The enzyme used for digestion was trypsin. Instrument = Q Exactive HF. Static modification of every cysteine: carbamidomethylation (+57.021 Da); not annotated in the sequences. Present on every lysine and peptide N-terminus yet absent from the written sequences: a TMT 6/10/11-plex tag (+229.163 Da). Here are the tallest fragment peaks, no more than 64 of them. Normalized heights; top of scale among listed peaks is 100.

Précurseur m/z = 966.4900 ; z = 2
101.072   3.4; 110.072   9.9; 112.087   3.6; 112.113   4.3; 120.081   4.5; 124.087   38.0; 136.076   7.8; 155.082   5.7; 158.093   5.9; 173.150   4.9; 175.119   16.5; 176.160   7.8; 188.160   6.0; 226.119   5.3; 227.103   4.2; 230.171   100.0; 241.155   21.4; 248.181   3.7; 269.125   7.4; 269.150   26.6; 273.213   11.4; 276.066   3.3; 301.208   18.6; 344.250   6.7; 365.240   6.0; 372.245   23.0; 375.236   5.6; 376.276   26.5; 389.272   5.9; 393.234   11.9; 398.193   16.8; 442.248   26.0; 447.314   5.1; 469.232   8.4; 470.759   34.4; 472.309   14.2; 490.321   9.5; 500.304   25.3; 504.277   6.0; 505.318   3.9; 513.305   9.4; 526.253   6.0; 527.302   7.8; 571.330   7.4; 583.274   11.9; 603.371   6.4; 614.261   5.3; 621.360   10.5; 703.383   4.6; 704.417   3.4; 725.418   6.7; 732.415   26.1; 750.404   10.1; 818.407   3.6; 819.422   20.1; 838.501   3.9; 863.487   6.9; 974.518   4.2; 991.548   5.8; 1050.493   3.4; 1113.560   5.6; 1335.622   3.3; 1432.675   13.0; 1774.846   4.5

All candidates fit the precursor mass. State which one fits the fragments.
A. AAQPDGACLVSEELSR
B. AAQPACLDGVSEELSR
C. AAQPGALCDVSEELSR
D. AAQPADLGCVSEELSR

C; AAQPGALCDVSEELSR.

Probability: 99%
Annotation: imm(Q) 101.072, imm(R-NH3) 112.087, y1-NH3 158.093, y1 175.119, internal PGA 226.119, tag ion 230.171, a1 273.213, b1 301.208, a2 344.250, b2 372.245, y3 375.236, a3 472.309, b3 500.304, y4 504.277, internal PGALCD 614.261, b6 725.418, y7 819.422, b7 838.501, b9 1113.560, y12 1335.622, y13 1432.675